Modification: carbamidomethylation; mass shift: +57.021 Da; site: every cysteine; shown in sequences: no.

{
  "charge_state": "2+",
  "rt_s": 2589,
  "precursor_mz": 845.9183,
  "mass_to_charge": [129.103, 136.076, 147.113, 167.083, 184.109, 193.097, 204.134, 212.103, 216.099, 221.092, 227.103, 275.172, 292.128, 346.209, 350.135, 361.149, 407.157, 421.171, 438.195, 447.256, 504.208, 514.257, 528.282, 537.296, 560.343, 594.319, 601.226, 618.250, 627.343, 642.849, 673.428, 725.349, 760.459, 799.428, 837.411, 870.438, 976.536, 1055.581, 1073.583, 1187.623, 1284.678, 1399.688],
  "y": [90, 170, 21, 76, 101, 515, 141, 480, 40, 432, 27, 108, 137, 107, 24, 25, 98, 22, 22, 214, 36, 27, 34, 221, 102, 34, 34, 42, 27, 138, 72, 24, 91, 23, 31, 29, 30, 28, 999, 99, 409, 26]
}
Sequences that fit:
#1 GYADPNPESSLITAAGK: 99%
Modifications: none
Chemical formula: C73H115N19O27
Theoretical neutral mass: 1689.8210 Da
Intensity explained: 94%
Neutral mass: 1689.822 Da
Order not shown by the fragments: G1-Y2, E8-S9
Explained peaks: 129.103 = y1-H2O; 136.076 = immonium Y; 147.113 = y1; 184.109 = internal-PN-CO; 193.097 = a2; 204.134 = y2; 212.103 = internal-PN; 221.092 = b2; 227.103 = internal-PE; 275.172 = y3; 292.128 = b3; 346.209 = y4; 350.135 = internal-YAD; 407.157 = b4; 447.256 = y5; 504.208 = b5; 528.282 = y11-H2O^2+; 537.296 = y11^2+; 560.343 = y6; 594.319 = y12^2+; 601.226 = b6-NH3; 618.250 = b6; 642.849 = y13^2+; 673.428 = y7; 760.459 = y8; 837.411 = p-NH3^2+; 976.536 = y10; 1055.581 = y11-H2O; 1073.583 = y11; 1187.623 = y12; 1284.678 = y13; 1399.688 = y14

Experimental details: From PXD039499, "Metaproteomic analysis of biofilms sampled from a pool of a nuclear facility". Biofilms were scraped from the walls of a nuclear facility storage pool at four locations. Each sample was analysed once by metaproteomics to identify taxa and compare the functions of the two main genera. The sample: organism: biofilm bacterial community (Sphingomonas, Caulobacter, Acidovorax); material: biofilm scraped from pool wall; setting: storage pool for radioactive materials in a nuclear facility. Peptides were generated by digestion with trypsin. Acquired on Q Exactive HF.